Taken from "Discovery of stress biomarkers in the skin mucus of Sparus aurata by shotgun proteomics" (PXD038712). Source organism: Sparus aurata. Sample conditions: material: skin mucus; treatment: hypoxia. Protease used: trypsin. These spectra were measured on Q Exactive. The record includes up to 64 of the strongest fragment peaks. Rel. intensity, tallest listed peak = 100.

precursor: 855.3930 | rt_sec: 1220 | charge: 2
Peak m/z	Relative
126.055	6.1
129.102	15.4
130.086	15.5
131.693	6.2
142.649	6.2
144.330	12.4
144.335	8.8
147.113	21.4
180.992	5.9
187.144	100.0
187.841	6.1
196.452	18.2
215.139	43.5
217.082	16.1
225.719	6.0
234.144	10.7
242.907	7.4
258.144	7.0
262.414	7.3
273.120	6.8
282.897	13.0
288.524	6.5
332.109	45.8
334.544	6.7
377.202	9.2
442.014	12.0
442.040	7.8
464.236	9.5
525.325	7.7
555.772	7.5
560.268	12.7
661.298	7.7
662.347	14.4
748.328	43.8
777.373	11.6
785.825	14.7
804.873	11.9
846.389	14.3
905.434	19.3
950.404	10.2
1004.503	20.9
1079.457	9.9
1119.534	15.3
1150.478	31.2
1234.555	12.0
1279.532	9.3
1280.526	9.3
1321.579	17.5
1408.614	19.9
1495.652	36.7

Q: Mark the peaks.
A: {"y1": 147.113, "y3": 377.202, "y5": 662.347, "y6": 777.373, "y7": 905.434, "y8": 1004.503, "y9": 1119.534, "y9++": 560.268, "y10": 1234.555, "y11": 1321.579, "y11++": 661.298, "y12": 1408.614, "y13": 1495.652, "y13++": 748.328, "y14++": 804.873, "b2": 215.139, "y1-H2O": 129.102, "y1-NH3": 130.086, "y2-H2O": 258.144, "a2": 187.144, "precursor-H2O++": 846.389}

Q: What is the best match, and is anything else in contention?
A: TLSSSDDVQDRETEK (confidence 0.99)

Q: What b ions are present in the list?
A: b2.

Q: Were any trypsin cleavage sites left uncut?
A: Cleavage was missed after R11, for a total of 1.